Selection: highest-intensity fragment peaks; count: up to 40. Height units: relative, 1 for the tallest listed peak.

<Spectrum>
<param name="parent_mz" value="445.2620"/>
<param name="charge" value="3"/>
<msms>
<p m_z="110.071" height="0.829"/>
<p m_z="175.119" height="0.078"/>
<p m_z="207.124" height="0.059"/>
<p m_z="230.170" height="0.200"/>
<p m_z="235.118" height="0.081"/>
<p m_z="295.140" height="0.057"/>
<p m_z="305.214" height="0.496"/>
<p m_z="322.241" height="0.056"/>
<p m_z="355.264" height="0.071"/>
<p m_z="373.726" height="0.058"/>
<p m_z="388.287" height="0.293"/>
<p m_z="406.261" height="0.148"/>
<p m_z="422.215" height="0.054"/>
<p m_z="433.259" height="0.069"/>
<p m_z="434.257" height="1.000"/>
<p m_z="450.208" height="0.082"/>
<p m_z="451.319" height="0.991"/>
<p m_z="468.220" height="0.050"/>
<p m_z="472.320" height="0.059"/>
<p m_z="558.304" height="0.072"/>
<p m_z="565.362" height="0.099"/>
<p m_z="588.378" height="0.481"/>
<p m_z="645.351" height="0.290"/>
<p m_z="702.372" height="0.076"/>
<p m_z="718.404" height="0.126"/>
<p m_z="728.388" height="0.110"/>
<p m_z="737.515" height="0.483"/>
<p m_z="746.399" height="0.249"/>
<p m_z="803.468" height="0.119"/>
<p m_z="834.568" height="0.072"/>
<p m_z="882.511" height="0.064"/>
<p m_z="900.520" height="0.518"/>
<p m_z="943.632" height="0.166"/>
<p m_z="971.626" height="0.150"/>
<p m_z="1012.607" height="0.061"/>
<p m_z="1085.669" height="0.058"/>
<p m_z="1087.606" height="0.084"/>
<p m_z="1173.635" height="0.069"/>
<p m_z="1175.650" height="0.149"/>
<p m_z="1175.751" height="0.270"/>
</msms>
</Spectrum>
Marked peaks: 451.319 -> y1, 588.378 -> y2, 373.726 -> y4^2, 803.468 -> y5, 900.520 -> y6, 434.257 -> b1, 645.351 -> b4, 746.399 -> b5, 882.511 -> y6-18, 728.388 -> b5-18, 406.261 -> a1, 718.404 -> a5, 450.208 -> int PGGTH, 110.071 -> H immonium, 305.214 -> cleaved tag
Best candidate: [TMTpro]-EPGGTHK[TMTpro]
Confidence: very high, 99%
Mods: a TMTpro tag on the N-terminus and a TMTpro tag on K7; Calculated monoisotopic mass: 1332.7647 Da; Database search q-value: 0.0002; Protein: Multifunctional protein CAD (Cad, B2RQC6); Residues: 1476-1482; Residues whose order the peaks leave open: none

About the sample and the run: The sample is from Mus musculus. Experimental condition: strain: C57BL/6J; genotype: wild type; mixed in run: ages 6, 15, 24 and 30 months. Digestion protease: trypsin. Instrument used: Orbitrap Fusion Lumos.